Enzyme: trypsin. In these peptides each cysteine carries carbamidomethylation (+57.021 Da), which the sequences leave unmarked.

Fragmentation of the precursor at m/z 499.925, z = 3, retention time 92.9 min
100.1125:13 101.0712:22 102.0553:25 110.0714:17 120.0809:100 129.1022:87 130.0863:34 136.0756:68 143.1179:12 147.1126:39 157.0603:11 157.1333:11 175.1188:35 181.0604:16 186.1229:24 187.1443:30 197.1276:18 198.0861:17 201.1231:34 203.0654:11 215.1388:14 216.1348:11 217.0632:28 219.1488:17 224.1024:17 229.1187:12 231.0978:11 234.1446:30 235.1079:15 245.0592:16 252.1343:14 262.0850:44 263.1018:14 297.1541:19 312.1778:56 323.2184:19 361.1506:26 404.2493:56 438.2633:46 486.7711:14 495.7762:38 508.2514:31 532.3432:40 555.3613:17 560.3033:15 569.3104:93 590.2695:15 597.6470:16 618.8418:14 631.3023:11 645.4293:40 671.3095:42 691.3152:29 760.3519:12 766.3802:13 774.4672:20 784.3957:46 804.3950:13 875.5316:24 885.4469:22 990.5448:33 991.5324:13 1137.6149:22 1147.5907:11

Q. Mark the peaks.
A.
* 147.1126 = y1+ +K
* 234.1446 = y2+ +S
* 404.2493 = y4+ +GL
* 532.3432 = y5+ +K
* 645.4293 = y6+ +L
* 323.2184 = y6++
* 774.4672 = y7+ +E
* 438.2633 = y8++ +T
* 990.5448 = y9+ +D
* 495.7762 = y9++
* 1137.6149 = y10+ +F
* 569.3104 = y10++
* 618.8418 = y11++ +V
* 262.0850 = b2+ +M[+15.9949]N
* 361.1506 = b3+ +V
* 129.1022 = y1-H2O+
* 130.0863 = y1-NH3+
* 216.1348 = y2-H2O+
* 486.7711 = y9-H2O++
* 560.3033 = y10-H2O++
* 198.0861 = b2-CH4SO+
* 245.0592 = b2-NH3+
* 297.1541 = b3-CH4SO+
* 186.1229 = int KG
* 201.1231 = int LS
* 231.0978 = int TE
* 235.1079 = int FD-CO
* 263.1018 = int FD
* 102.0553 = imm. E
* 120.0809 = imm. F

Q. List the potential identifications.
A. M[+15.9949]NVFDTELKGLSK - confident

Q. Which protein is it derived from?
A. Sarcoplasmic/endoplasmic reticulum calcium ATPase 2 (Atp2a2, O55143), residues 452 to 464.

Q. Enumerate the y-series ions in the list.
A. y1, y2, y4, y5, y6, y7, y8, y9, y10 and y11.

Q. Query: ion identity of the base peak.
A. m/z 120.0809 is labelled imm. F, which refers to the immonium ion of phenylalanine.